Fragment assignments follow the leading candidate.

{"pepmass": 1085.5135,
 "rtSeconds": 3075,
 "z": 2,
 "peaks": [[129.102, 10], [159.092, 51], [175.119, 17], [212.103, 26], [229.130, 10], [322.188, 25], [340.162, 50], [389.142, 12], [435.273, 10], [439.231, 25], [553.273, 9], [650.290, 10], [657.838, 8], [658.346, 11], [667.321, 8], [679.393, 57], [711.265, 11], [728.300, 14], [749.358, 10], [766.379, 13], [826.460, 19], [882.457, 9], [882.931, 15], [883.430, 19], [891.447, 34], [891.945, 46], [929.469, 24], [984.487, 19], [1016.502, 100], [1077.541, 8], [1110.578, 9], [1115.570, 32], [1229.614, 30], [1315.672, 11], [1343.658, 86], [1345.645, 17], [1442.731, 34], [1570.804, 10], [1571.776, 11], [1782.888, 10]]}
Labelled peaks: {"159.092": "immonium W", "175.119": "y1", "212.103": "int. PN", "322.188": "y2", "340.162": "int. PNQ", "389.142": "b3", "435.273": "y3", "439.231": "int. PNQV", "553.273": "int. PNQVN", "667.321": "int. PNQVNN", "679.393": "y5", "728.300": "b6", "826.460": "y6", "882.931": "y15-NH3++", "883.430": "y15-NH3++ isotope", "891.447": "y15++", "891.945": "y15++ isotope", "929.469": "y7", "984.487": "y16++", "1016.502": "y8", "1115.570": "y9", "1229.614": "y10", "1343.658": "y11", "1442.731": "y12"}
Possible peptides:
  SDWPNQVNNVSCFPFIFR	99%
Molecular formula: C100H140N26O27S; Monoisotopic mass: 2169.0102 Da; Bonds covered: 13 of 17; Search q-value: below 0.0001; Source protein: Malate dehydrogenase (Oxaloacetate-decarboxylating) (NADP(+)) (Amuc_2106, B2UPN7); Location: 309-326

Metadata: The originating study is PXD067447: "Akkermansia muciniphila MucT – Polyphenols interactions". organism=Akkermansia muciniphila ATCC BAA-835. Experimental condition: strain: MucT (ATCC BAA-835); material: cells; medium: basal medium; treatment: vehicle control; time: 21 h. Digestion: trypsin. The instrument in this experiment was Orbitrap Exploris 480; ions were fragmented by HCD.